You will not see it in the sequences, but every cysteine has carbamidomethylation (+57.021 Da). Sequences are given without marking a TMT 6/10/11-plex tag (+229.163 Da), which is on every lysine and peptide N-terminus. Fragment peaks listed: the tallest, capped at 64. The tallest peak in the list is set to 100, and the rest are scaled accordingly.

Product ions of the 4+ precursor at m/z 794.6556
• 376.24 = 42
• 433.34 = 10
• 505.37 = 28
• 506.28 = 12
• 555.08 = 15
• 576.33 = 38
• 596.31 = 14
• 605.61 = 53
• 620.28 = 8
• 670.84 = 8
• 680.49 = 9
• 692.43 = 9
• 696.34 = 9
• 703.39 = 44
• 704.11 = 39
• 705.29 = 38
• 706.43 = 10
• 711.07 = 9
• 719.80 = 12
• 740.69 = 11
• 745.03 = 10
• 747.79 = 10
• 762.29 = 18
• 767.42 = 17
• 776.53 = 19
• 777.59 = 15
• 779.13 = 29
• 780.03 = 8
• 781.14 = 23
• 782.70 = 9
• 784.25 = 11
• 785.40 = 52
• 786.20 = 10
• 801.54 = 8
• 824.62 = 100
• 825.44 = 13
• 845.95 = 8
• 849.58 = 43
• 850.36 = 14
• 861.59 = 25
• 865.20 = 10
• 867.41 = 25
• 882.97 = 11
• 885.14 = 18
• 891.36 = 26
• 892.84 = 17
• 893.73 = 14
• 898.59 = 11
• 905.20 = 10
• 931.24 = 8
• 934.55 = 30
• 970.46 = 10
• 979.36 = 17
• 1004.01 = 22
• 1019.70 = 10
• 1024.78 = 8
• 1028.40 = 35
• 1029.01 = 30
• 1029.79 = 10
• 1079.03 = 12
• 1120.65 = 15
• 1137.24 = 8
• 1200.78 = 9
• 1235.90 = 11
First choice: AIALCHNVTPVYESN(+0.98)GVTDQAEAEK - very likely, 85%; alternatively AIALCHN(+0.98)VTPVYESNGVTDQAEAEK - long shot, 10%
PTMs: deamidation on N15 | Chemical formula: C131[13C]8H221N33[15N]2O47S | Calculated mass: 3174.5909 Da | Intensity explained: 38% | From protein: Probable phospholipid-transporting ATPase IIA (ATP9A, O75110) | Position in protein: 462-486
Peak assignments (top candidate):
• 376.24 = 42 "y1"
• 433.34 = 10 "?"
• 505.37 = 28 "y2"
• 506.28 = 12 "y2+i"
• 555.08 = 15 "b8(2+)"
• 576.33 = 38 "y3"
• 596.31 = 14 "?"
• 605.61 = 53 "b9(2+)"
• 620.28 = 8 "?"
• 670.84 = 8 "?"
• 680.49 = 9 "?"
• 692.43 = 9 "?"
• 696.34 = 9 "y11(2+)"
• 703.39 = 44 "b11(2+)"
• 704.11 = 39 "?"
• 705.29 = 38 "?"
• 706.43 = 10 "?"
• 711.07 = 9 "?"
• 719.80 = 12 "?"
• 740.69 = 11 "?"
• 745.03 = 10 "?"
• 747.79 = 10 "?"
• 762.29 = 18 "?"
• 767.42 = 17 "?"
• 776.53 = 19 "y5"
• 777.59 = 15 "?"
• 779.13 = 29 "?"
• 780.03 = 8 "?"
• 781.14 = 23 "?"
• 782.70 = 9 "?"
• 784.25 = 11 "?"
• 785.40 = 52 "b12(2+)"
• 786.20 = 10 "?"
• 801.54 = 8 "?"
• 824.62 = 100 "?"
• 825.44 = 13 "?"
• 845.95 = 8 "?"
• 849.58 = 43 "b13(2+)"
• 850.36 = 14 "?"
• 861.59 = 25 "?"
• 865.20 = 10 "?"
• 867.41 = 25 "?"
• 882.97 = 11 "?"
• 885.14 = 18 "?"
• 891.36 = 26 "?"
• 892.84 = 17 "b14(2+)"
• 893.73 = 14 "?"
• 898.59 = 11 "?"
• 905.20 = 10 "?"
• 931.24 = 8 "?"
• 934.55 = 30 "?"
• 970.46 = 10 "?"
• 979.36 = 17 "b16(2+)"
• 1004.01 = 22 "?"
• 1019.70 = 10 "y7 or b17-18(2+)"
• 1024.78 = 8 "?"
• 1028.40 = 35 "b17(2+)"
• 1029.01 = 30 "?"
• 1029.79 = 10 "?"
• 1079.03 = 12 "b18(2+)"
• 1120.65 = 15 "y8"
• 1137.24 = 8 "?"
• 1200.78 = 9 "b20(2+) or y20-18(2+)"
• 1235.90 = 11 "?"

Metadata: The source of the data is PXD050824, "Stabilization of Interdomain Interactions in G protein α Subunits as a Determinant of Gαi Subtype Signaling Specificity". Species sampled: Homo sapiens. Protease used: trypsin. MS2 spectra: CID, acquired on Orbitrap Fusion. Expect fragment mass errors of up to 0.5 m/z.